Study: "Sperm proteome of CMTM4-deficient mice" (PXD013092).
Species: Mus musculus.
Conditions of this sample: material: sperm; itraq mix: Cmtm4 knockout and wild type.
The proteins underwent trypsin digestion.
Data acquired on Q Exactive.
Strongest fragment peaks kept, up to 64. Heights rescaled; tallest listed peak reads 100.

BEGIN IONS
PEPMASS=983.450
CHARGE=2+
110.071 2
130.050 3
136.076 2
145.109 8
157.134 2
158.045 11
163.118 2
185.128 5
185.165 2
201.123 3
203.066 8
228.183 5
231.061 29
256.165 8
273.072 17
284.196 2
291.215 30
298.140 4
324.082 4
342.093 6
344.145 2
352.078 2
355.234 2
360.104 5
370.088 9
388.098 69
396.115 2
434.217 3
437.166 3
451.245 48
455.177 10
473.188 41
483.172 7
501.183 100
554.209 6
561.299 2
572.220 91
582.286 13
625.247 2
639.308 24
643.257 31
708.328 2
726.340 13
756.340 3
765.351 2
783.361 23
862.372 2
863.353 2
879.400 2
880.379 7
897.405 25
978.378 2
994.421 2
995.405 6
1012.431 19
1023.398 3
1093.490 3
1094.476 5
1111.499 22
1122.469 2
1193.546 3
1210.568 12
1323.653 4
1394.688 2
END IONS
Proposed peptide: [Acetyl]-DDDIAALVVDNGSGMC[Carbamidomethyl]K[iTRAQ4plex], probability 99%
Modified residues: acetylation on the N-terminus, carbamidomethylation on C16 and an iTRAQ 4-plex tag on K17; Chemical formula: C77[13C]3H132N21[15N]O31S2; Explained intensity: 92%; Cleavages seen: 16 of 16; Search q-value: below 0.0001; Taxon: Mus musculus; Observed mass: 1964.885 Da; Order not shown by the fragments: none
Fragment annotation:
- 130.050: a1
- 145.109: tag ion
- 157.134: internal IA-CO
- 158.045: b1
- 185.128: internal IA
- 203.066: internal DD-CO
- 231.061: internal DD
- 256.165: internal IAA
- 273.072: b2
- 284.196: internal ALV
- 291.215: y1
- 344.145: internal DDI
- 355.234: internal AALV
- 360.104: a3
- 370.088: b3-H2O
- 388.098: b3
- 434.217: y2-NH3
- 451.245: y2
- 473.188: a4
- 483.172: b4-H2O
- 501.183: b4
- 554.209: b5-H2O
- 572.220: b5
- 582.286: y3
- 625.247: b6-H2O
- 639.308: y4
- 643.257: b6
- 708.328: y5-H2O
- 726.340: y5
- 756.340: b7
- 765.351: y6-H2O
- 783.361: y6
- 879.400: y7-H2O
- 880.379: y7-NH3
- 897.405: y7
- 994.421: y8-H2O
- 995.405: y8-NH3
- 1012.431: y8
- 1093.490: y9-H2O
- 1094.476: y9-NH3
- 1111.499: y9
- 1193.546: y10-NH3
- 1210.568: y10
- 1323.653: y11
- 1394.688: y12